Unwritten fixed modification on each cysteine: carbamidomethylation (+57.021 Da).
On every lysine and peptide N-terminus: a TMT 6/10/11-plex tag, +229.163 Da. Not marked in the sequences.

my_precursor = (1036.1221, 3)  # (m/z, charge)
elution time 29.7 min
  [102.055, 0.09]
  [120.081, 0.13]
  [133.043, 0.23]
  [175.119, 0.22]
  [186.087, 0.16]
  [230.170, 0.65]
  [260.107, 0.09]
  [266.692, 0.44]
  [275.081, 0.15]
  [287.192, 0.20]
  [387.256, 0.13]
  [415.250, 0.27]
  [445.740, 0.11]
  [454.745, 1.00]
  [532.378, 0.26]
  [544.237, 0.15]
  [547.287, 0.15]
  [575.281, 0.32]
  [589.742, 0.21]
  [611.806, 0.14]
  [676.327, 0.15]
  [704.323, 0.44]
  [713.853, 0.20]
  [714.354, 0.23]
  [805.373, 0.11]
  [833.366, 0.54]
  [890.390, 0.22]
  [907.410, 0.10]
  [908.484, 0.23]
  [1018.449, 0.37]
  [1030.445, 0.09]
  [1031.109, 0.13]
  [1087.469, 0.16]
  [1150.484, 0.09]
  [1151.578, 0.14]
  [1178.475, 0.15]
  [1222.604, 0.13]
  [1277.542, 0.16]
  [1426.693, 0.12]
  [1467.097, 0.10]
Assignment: GQCEEGQCVCNEGFAGADCSEKR
Reliability: very strong
Mods: only the fixed ones
Elemental formula: C117[13C]8H198N36[15N]2O46S4
Theoretical neutral mass: 3105.3414 Da
Mass error: +1.0 ppm
Cleavages seen: 15 of 22
Protein match: Tenascin (Tnc, Q80YX1)
Taxon: Mus musculus
Measured neutral mass: 3105.344 Da
Residues the ladder does not order: C10-E12, G13-F14, G16-D18, C19-E21
Peaks accounted for: 102.055 -> immonium E, 120.081 -> immonium F, 133.043 -> immonium C(cam), 175.119 -> y1, 186.087 -> internal GQ, 230.170 -> whole tag, 260.107 -> internal CV, 266.692 -> y2^2, 275.081 -> internal CN, 287.192 -> b1, 387.256 -> a2, 415.250 -> b2, 445.740 -> y5-H2O^2, 454.745 -> y5^2, 532.378 -> y2, 547.287 -> a3, 575.281 -> b3, 611.806 -> y9^2, 676.327 -> a4, 704.323 -> b4, 713.853 -> y11^2, 714.354 -> y11^2 iso1, 805.373 -> a5, 833.366 -> b5, 890.390 -> b6, 908.484 -> y5, 1018.449 -> b7, 1030.445 -> precursor-NH3^3, 1150.484 -> a8, 1151.578 -> y8, 1178.475 -> b8, 1222.604 -> y9, 1277.542 -> b9, 1426.693 -> y11

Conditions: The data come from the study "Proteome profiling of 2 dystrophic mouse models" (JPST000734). Sample origin: Mus musculus. Proteolysis: trypsin. The spectra come from Q Exactive, and fragmentation was by HCD.